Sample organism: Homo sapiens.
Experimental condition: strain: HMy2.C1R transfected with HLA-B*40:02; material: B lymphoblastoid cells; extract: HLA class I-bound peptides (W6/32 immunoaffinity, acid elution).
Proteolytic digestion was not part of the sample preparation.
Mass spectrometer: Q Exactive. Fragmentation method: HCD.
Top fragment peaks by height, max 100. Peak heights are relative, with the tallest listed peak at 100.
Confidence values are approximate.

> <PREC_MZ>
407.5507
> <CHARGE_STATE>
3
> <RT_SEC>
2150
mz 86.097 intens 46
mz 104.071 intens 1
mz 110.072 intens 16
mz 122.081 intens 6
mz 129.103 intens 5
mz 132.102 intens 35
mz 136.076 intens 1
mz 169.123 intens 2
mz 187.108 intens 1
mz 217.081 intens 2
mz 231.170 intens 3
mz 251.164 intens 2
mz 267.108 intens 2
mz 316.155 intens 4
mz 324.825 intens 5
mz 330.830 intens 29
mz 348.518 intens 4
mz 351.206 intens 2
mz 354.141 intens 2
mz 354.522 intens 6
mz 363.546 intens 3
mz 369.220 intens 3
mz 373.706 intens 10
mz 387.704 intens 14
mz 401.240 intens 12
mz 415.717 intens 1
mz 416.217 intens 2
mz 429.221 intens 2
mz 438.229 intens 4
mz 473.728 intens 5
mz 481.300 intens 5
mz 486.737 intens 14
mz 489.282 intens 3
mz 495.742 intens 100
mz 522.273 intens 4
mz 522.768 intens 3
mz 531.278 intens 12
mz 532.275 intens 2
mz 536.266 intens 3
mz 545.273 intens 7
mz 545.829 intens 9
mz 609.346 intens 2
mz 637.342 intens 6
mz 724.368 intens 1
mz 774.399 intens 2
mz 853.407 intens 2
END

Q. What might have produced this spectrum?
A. HERTIHTDVL (confident)

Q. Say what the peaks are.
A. 86.097 immonium L/I | 110.072 immonium H | 132.102 y(1) | 217.081 internal TD | 231.170 y(2) | 267.108 b(2) | 354.141 internal HTD | 387.704 b(6)++ | 429.221 b(7)-H2O++ | 438.229 b(7)++ | 486.737 b(8)-H2O++ | 495.742 b(8)++ | 536.266 b(9)-H2O++ | 545.273 b(9)++ | 609.346 a(5) | 637.342 b(5) | 774.399 b(6)